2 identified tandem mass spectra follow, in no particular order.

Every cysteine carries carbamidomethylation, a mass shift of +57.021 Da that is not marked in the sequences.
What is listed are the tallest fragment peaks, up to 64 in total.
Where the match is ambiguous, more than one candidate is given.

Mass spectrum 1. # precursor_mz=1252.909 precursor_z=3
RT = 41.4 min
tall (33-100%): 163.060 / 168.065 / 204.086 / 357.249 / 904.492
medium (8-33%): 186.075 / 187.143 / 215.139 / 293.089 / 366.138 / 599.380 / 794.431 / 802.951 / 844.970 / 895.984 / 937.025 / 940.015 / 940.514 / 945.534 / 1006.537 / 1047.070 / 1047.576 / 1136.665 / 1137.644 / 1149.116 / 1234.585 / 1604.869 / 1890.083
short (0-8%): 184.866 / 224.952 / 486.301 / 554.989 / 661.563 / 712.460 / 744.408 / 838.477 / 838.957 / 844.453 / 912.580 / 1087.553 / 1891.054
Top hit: TIAPGSN(HexNAc2Hex9)VSHTIILEPLK isolated at M+2 (strong, 90%)
Stretches of unproven order: T1-I2, P4-I12, P16-K18
Peak identities: {"168.065": "HexNAc-2H2O", "186.075": "HexNAc-H2O", "187.143": "a2", "204.086": "HexNAc", "215.139": "b2", "357.249": "y3", "366.138": "HexHexNAc", "486.301": "y4", "599.380": "y5", "712.460": "y6", "794.431": "y15-NH3 2+", "802.951": "y15 2+", "838.477": "y16 2+", "945.534": "Y0 2+", "1047.070": "Y1 2+", "1047.576": "Y1 2+ isotope", "1604.869": "y15", "1890.083": "Y0"}

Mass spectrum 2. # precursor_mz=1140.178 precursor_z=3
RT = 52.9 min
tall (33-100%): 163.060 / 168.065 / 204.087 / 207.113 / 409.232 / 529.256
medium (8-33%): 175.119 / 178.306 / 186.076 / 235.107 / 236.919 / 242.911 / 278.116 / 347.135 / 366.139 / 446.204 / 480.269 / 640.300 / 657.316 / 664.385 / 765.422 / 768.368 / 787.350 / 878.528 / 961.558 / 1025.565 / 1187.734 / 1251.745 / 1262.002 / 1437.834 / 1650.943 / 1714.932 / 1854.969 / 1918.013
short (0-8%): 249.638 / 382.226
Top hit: N(HexNAc2Hex8)YSVILM(ox)LTALAPHR isolated at M+1 (strong, 90%)
Stretches of unproven order: N1-Y2, S3-V4, A10-L11, P13-H14
Peak identities: {"168.065": "HexNAc-2H2O", "175.119": "y1", "186.076": "HexNAc-H2O", "204.087": "HexNAc", "278.116": "b2", "347.135": "b3-H2O", "366.139": "HexHexNAc", "409.232": "y3", "446.204": "b4-H2O", "480.269": "y4", "664.385": "y6", "765.422": "y7", "878.528": "y8", "961.558": "y9-CH4SO", "1025.565": "y9", "1187.734": "y11-CH4SO", "1251.745": "y11", "1437.834": "y13", "1714.932": "Y0", "1918.013": "Y1"}

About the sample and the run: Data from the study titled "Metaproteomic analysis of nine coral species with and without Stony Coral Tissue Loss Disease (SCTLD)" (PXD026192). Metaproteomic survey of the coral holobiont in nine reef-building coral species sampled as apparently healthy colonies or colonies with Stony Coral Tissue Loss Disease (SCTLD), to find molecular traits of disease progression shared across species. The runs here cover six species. The digestion used trypsin. Instrument of acquisition: Orbitrap Fusion Lumos.